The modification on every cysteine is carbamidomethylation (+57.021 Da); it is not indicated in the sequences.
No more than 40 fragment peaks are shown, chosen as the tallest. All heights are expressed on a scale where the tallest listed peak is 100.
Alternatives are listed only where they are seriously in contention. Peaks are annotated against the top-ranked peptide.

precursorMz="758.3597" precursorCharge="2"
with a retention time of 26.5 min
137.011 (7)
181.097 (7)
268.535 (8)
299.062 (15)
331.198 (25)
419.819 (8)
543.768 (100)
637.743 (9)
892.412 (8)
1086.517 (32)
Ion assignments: y_10^2 = 543.77 | y_10 = 1086.52 | y_3 = 331.20 | y_8 = 892.41
Peptide candidates:
1. GSSPTPPCSSVQPSK: 60%

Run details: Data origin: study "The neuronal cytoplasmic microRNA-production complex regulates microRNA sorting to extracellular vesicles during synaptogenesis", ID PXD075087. Source organism: Rattus norvegicus. Sample conditions: material: primary embryonic neurons; time: 7 days in vitro; treatment: TRBP antibody immunoprecipitation. Digested with trypsin. The instrument used was Q Exactive Plus.